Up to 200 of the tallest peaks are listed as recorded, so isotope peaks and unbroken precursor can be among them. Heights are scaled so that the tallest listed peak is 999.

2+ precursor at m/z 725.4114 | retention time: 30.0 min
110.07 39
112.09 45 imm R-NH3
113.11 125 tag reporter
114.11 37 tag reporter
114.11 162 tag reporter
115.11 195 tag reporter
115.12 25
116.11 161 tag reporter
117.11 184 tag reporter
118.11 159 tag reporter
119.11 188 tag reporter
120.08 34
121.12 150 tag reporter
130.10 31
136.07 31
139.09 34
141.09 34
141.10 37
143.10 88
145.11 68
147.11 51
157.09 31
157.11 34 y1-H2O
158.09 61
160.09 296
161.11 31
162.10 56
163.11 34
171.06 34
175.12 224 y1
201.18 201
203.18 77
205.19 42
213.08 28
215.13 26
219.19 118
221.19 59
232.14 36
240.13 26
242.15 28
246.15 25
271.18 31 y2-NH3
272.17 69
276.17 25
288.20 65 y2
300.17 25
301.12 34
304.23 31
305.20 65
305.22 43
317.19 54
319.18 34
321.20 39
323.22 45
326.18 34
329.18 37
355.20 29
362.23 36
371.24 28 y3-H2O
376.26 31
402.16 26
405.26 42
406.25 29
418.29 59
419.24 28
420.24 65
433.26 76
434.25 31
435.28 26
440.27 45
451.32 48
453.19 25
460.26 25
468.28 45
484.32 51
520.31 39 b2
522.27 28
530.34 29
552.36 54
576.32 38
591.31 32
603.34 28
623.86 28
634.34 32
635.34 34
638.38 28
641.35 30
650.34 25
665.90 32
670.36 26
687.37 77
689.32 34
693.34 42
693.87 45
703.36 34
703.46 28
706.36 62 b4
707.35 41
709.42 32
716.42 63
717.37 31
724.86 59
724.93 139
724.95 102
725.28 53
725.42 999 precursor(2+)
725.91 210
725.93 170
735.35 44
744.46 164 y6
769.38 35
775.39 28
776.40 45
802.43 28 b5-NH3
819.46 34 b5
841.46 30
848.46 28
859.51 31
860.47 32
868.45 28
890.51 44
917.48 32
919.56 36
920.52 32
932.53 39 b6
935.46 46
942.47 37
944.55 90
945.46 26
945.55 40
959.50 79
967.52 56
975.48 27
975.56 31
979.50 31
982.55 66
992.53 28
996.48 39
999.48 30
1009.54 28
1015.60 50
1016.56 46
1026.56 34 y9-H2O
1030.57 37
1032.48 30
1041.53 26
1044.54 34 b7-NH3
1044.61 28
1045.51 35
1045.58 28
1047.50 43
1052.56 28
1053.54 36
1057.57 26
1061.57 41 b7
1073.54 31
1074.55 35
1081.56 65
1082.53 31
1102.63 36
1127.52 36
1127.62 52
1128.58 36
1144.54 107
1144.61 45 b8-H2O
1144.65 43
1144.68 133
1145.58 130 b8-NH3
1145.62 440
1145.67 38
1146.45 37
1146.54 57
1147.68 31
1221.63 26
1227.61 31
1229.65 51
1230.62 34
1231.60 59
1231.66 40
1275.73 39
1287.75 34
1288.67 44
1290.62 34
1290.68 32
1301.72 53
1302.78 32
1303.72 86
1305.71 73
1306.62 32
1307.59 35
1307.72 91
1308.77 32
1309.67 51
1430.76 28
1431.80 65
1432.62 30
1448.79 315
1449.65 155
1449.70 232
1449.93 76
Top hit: (itraq8)-TNADIIETLR
Probability: 99%
Theoretical neutral mass: 1448.8142 Da
Precursor mass error: -4.1 ppm
Explained intensity: 28%
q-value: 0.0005
Source protein: Myocyte-specific enhancer factor 2D (Mef2d, Q63943)
Location: 80-89
Observed mass: 1448.808 Da

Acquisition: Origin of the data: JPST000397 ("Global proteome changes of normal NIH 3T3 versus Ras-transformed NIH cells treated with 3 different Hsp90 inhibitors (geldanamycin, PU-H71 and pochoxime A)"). Sample species: Mus musculus. The sample: material: cultured fibroblast cells; time: 24 h treatment; medium: DMEM with 10% fetal bovine serum; mixed in run: normal NIH-3T3 and Ras-transformed NIH-3T3 cells treated with vehicle (DMSO), geldanamycin, PU-H71 or pochoxime A. Cleavage enzyme: trypsin. Tandem mass spectra were obtained on TripleTOF 5600.